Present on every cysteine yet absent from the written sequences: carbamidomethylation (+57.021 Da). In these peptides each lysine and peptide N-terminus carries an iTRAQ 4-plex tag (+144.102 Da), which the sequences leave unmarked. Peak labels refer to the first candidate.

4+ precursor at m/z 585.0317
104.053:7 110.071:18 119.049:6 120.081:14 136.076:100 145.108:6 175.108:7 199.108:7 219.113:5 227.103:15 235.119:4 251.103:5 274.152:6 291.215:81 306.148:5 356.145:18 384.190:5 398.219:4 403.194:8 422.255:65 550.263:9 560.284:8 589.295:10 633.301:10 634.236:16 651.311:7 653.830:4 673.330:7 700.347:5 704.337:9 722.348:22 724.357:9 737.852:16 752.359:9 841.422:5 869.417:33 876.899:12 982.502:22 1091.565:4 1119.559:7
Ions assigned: y1 +K = 291.215, y2 +M = 422.255, y4 +DY = 700.347, b1 +E = 274.152, b2 +E = 403.194, b3 +F = 550.263, b4 +T = 651.311, b5 +A = 722.348, b6 +F = 869.417, b7 +L = 982.502, b8 +H = 1119.559, b8 2+ = 560.284, b10 2+ +PE = 673.330, b11 2+ +E = 737.852, b13 2+ +YD = 876.899, b4-H2O = 633.301, b5-H2O = 704.337, a6 = 841.422, a8 = 1091.565, internal-PE-CO = 199.108, internal-AF = 219.113, internal-PE = 227.103, internal-HP = 235.119, internal-PEE = 356.145, internal-FLH = 398.219, internal-PEEYD = 634.236, imm. M = 104.053, imm. H = 110.071, imm. F = 120.081, imm. Y = 136.076, cleaved tag = 145.108
Best hit: EEFTAFLHPEEYDYMK (0.99)
PTMs: only the fixed ones; Chemical formula: C103[13C]6H153N21[15N]2O32S; Precursor mass error: +2.7 ppm; Explained intensity: 90%; Bond coverage: 14 of 15; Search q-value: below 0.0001; Source protein: Calumenin (Calu, O35887); Species: Mus musculus; Measured neutral mass: 2336.098 Da

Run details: Taxonomy: Mus musculus. Sample conditions: material: sperm; itraq mix: Cmtm4 knockout and wild type. Proteins were cut into peptides with trypsin. The peptides were measured on Q Exactive.